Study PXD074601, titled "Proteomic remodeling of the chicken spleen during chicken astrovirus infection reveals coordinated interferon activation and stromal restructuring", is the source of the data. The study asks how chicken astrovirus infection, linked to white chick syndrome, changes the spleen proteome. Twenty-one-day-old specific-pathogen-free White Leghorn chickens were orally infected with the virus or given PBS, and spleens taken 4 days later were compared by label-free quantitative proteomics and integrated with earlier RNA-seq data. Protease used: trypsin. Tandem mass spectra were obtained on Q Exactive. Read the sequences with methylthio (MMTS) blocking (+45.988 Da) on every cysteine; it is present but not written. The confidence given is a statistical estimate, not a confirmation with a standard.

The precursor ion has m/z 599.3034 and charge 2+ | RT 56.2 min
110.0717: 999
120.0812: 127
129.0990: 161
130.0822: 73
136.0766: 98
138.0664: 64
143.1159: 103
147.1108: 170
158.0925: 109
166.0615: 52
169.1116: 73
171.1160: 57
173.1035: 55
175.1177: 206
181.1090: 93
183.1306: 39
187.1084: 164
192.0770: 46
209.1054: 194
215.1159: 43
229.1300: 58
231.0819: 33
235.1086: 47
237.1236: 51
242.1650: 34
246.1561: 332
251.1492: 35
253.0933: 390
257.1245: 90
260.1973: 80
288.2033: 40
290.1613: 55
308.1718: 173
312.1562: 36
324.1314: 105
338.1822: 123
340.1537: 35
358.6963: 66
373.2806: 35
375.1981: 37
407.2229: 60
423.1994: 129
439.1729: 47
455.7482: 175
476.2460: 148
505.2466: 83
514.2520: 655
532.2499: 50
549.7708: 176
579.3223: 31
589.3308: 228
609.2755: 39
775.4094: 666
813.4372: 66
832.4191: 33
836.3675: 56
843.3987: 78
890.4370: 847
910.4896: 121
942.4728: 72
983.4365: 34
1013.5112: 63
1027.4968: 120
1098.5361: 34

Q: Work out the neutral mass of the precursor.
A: The neutral mass is 1196.592 Da, from (m/z − 1.00728) × 2.

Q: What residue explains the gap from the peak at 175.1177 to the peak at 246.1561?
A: A residue mass of 71.0371, that of alanine (A), matches the observed gap of 71.0384.

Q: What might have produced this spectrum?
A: VAHDWLTEAR
Reliability: confident, 99%

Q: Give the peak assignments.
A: imm H at 110.0717 | y7 at 890.4370 | y6 at 775.4094 | y8^2 at 514.2520 | int HD at 253.0933 | y2 at 246.1561 | y5 at 589.3308 | y1 at 175.1177 | int AH at 209.1054 | y9^2 at 549.7708 | b3 at 308.1718 | y4 at 476.2460 | b4 at 423.1994 | y8 at 1027.4968 | y1-NH3 at 158.0925 | int AHD at 324.1314 | a2 at 143.1159 | int AH-CO at 181.1090 | y8-H2O^2 at 505.2466 | y2-NH3 at 229.1300 | b3-H2O at 290.1613 | int HDW at 439.1729 | b5 at 609.2755 | y3 at 375.1981 | y9 at 1098.5361

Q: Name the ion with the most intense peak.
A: The peak at m/z 110.0717 is assigned to imm H, which represents the immonium ion of histidine.

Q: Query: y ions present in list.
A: y1, y2, y3, y4, y5, y6, y7, y8 and y9.

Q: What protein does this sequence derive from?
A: MICOS complex subunit MIC60 (IMMT, A0A8V0Z4N2), residues 707 to 716; it is shared, with other genes numbering 1.